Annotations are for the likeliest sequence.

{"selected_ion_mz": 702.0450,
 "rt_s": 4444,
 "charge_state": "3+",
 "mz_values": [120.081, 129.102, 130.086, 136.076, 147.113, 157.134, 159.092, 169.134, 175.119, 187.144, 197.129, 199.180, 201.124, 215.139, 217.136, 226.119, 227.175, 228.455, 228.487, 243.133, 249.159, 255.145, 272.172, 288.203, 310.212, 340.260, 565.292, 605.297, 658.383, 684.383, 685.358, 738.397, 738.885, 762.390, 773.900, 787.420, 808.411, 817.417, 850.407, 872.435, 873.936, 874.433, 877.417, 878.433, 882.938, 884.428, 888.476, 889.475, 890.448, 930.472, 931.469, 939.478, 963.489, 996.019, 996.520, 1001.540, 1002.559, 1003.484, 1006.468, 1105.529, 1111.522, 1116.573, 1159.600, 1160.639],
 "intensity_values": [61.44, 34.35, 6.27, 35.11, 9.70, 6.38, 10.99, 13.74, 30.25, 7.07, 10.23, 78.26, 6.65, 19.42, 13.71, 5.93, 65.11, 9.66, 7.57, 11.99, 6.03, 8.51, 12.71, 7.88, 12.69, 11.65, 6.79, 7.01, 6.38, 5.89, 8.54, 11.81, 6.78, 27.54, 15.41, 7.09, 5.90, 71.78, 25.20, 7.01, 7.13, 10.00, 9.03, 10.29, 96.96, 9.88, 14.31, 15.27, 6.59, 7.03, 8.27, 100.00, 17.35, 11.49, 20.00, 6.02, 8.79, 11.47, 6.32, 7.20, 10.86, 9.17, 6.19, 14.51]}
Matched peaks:
ion	m/z
immonium F	120.081
y1	175.119
internal-TL-CO	187.144
internal-TL-H2O	197.129
a2	199.180
internal-TL	215.139
b2	227.175
y2-NH3	255.145
y2	272.172
b3	340.260
y6	762.390
y13++	773.900
b14-NH3++	787.420
y14-H2O++	808.411
y14++	817.417
y15-H2O++	873.936
y15-NH3++	874.433
y7	877.417
y15++	882.938
y16-H2O++	930.472
y16++	939.478
y17++	996.019
y17++ isotope	996.520
y8	1006.468
y9	1105.529
Top candidate: LLIMSATLRVEDFTQNPR (secure, 99%)
Modifications: none; Molecular formula: C92H154N26O28S; Theoretical neutral mass: 2103.1147 Da; Intensity explained: 62%; From protein: Probable ATP-dependent RNA helicase DHX37 (DHX37, Q8IY37); Organism: Homo sapiens; Observed mass: 2103.113 Da; Residues whose order the peaks leave open: A6-R9, F13-N16

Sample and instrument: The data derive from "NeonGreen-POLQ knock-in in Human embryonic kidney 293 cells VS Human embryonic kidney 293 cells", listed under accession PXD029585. Derived from Homo sapiens. Conditions of this sample: strain: HEK-293T; material: nuclear extract; extract: mNeonGreen-Trap immunoprecipitation. Cleaved with trypsin. Fragmentation by HCD; spectra measured on Orbitrap Exploris 480.